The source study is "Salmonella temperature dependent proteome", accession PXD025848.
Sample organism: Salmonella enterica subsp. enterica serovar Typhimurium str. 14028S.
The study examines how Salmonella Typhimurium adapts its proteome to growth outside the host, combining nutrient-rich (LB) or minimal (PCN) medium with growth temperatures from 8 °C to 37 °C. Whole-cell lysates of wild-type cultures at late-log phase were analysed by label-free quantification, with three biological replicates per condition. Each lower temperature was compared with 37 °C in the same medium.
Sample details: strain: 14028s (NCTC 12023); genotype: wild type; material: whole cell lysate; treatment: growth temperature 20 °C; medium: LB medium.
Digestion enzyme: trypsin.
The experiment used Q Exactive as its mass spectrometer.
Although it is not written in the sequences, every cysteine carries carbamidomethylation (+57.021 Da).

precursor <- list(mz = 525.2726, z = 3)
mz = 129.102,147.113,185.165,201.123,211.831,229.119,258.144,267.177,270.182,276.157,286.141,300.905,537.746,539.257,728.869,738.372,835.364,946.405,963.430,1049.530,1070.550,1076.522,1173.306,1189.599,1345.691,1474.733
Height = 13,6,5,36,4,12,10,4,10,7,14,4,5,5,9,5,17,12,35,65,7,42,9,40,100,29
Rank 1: VEGVLLQCQRDEK
Estimated probability: 99%
Chemical formula: C65H112N20O23S
Share of listed intensity explained: 77%
Bond coverage: 9 of 12
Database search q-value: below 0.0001
Precursor neutral mass: 1572.796 Da
Order not shown by the fragments: C8-D11
Peak annotations: 129.102 (y1-H2O), 147.113 (y1), 201.123 (a2), 229.119 (b2), 258.144 (a3), 270.182 (internal GVL), 276.157 (y2), 286.141 (b3), 728.869 (y12-H2O^2+), 835.364 (y6), 946.405 (y7-NH3), 963.430 (y7), 1076.522 (y8), 1189.599 (y9), 1345.691 (y11), 1474.733 (y12)